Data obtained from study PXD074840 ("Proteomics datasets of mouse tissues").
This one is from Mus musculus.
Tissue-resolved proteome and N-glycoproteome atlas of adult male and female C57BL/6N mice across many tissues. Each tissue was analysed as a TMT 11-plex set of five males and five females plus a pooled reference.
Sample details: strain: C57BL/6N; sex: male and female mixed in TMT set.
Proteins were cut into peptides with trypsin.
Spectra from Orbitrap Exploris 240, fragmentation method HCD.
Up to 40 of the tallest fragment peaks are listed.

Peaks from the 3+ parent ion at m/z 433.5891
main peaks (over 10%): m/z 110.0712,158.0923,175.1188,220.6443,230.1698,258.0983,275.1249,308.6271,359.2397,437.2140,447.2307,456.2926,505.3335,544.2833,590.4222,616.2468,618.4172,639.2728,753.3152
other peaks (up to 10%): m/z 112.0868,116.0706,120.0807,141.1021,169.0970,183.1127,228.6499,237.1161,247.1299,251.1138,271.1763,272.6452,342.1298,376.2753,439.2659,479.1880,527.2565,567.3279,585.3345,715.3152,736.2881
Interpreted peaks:
* 110.0712 = immonium H
* 112.0868 = immonium R-NH3
* 120.0807 = immonium F
* 158.0923 = y1-NH3
* 175.1188 = y1
* 230.1698 = tag ion
* 272.6452 = y5²⁺
* 447.2307 = y4
* 505.3335 = b2
* 527.2565 = y5-NH3
* 544.2833 = y5
* 590.4222 = a3
* 618.4172 = b3
Match: K(tmt)FLHPGSQR [80%]